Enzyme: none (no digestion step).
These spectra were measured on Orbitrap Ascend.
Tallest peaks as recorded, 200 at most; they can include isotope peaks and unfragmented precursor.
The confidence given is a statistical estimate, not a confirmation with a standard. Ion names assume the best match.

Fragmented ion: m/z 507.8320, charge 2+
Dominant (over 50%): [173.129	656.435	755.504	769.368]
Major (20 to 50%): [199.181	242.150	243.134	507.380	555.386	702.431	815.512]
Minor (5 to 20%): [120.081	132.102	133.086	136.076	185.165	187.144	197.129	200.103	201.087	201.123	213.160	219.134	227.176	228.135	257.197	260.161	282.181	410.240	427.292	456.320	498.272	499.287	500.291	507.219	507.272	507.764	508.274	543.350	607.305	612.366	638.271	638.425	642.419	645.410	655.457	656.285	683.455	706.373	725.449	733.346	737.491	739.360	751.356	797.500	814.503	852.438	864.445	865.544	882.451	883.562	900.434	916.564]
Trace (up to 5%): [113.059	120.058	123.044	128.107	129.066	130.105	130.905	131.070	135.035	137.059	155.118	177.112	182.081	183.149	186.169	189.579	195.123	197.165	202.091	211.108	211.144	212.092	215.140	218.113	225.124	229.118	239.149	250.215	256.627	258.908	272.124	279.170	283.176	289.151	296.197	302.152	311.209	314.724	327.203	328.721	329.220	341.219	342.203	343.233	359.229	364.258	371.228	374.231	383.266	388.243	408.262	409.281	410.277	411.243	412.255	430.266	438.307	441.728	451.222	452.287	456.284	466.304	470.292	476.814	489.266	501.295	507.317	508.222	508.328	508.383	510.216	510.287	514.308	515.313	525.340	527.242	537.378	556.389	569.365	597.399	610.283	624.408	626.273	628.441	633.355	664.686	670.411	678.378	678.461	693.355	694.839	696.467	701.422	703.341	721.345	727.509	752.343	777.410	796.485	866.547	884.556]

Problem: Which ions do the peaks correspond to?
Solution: 132.10 is y1+, 173.13 is a2+, 201.12 is b2+, 242.15 is y2-H2O+, 243.13 is y2-NH3+, 260.16 is y2+, 311.21 is b3-H2O+, 328.72 is b6++, 329.22 is b3+, 341.22 is y3-H2O+, 342.20 is y3-NH3+, 343.23 is internal LKT, 359.23 is y3+, 412.26 is b4-H2O+, 427.29 is internal TLLV, 430.27 is b4+, 456.32 is internal LKTL, 525.34 is b5-H2O+, 543.35 is b5+, 628.44 is a6+, 638.43 is b6-H2O+, 656.44 is b6+, 727.51 is a7+, 737.49 is b7-H2O+, 755.50 is b7+, 865.54 is b8-H2O+, 866.55 is b8-H2O+ 13C, 883.56 is b8+

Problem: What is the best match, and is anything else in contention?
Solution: SLKTLLVQL [99%]

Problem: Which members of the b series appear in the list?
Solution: b2, b3, b4, b5, b6, b7 and b8.

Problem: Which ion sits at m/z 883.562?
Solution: The ion b8+ gives the peak at m/z 883.562; it corresponds to the first 8 residues (SLKTLLVQ), charge 1+.

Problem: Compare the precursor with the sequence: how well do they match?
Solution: The m/z calculates to 507.8315, so the error is +1.0 ppm.